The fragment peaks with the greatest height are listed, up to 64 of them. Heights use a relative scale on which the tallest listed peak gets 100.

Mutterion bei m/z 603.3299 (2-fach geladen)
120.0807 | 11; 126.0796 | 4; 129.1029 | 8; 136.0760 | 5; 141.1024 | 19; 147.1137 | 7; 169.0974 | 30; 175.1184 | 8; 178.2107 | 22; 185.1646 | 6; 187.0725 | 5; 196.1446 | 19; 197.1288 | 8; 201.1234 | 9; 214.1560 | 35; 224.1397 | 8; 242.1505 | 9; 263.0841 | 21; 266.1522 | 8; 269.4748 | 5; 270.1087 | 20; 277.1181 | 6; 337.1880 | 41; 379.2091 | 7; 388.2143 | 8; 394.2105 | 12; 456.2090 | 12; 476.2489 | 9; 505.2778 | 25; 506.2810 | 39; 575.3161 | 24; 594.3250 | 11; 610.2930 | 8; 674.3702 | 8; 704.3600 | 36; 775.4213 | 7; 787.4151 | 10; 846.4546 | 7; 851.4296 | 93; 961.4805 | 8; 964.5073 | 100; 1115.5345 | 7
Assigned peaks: 175.1184 = y1+, 476.2489 = y4+, 575.3161 = y5+, 704.3600 = y6+, 851.4296 = y7+, 964.5073 = y8+, 242.1505 = b2+, 224.1397 = b2-H2O+, 214.1560 = a2+, 594.3250 = parent-H2O++, 277.1181 = internal-FE, 120.0807 = Imm-F
Possible identities:
#1 QIIFEVDSVR | 0.99
Modifications: none | Calculated monoisotopic mass: 1204.6452 Da | Mass error: +0.0 ppm | Explained intensity: 47% | Bonds covered: 6 of 9 | Neutral mass: 1204.645 Da | Order not fixed by the main ion series: Q1-I2, D7-V9

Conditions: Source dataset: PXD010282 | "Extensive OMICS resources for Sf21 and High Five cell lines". Organisms in this study: Spodoptera frugiperda and Trichoplusia ni. Recorded for this sample: strain: High Five; material: cells; extract: tryptic peptides, high pH reversed-phase prefractionated; method: MaxQuant Andromeda peak list, HCD FTMS. Protease: trypsin. Fragment peaks have been charge-reduced to 1+ wherever their charge could be determined.